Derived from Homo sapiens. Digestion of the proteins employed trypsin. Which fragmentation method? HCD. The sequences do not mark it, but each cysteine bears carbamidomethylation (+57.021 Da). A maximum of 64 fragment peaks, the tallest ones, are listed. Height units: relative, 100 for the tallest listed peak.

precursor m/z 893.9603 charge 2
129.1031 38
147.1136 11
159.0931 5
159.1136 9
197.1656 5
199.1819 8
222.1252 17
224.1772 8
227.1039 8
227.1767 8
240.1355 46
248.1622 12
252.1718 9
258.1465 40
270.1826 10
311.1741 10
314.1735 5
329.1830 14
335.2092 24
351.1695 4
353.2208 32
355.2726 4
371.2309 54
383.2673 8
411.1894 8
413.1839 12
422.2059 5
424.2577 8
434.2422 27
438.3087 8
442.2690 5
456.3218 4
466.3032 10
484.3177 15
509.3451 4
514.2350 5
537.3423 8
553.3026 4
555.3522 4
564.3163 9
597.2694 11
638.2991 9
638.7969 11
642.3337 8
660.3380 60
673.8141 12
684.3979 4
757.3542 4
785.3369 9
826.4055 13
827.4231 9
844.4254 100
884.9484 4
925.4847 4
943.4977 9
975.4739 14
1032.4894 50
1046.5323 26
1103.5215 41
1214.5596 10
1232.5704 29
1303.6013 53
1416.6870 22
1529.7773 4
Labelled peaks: y1 +K 147.1136; y2 +T 248.1622; y3 +W 434.2422; y5 +PE 660.3380; y7 +PS 844.4254; y8 +M 975.4739; y9 +G 1032.4894; y10 +A 1103.5215; y11 +E 1232.5704; y12 +A 1303.6013; y13 +L 1416.6870; y14 +L 1529.7773; b2 +EK 258.1465; b3 +L 371.2309; b4 +L 484.3177; b5 +A 555.3522; b6 +E 684.3979; b9 +AGM 943.4977; y1-H2O 129.1031; y5-H2O 642.3337; y11-H2O 1214.5596; b2-H2O 240.1355; b3-H2O 353.2208; b4-H2O 466.3032; b5-H2O 537.3423; b9-H2O 925.4847; a4 456.3218; precursor-H2O++ 884.9484; internal-LL-CO 199.1819; internal-PE 227.1039; internal-LL 227.1767; internal-LAE 314.1735; internal-KLL 355.2726; internal-PSPE 411.1894; internal-PEW 413.1839; internal-PEWT 514.2350; internal-PSPEW 597.2694; Imm-W 159.0931
Call: EKLLAEAGMPSPEWTK
Match confidence: very strong, 99%
Alternatives: n/a
PTMs: none
Theoretical neutral mass: 1785.8971 Da
Mass error: +5.0 ppm
Matched intensity: 76%
Observed mass: 1785.906 Da
Stretches of unproven order: E1-K2, P10-S11, P12-E13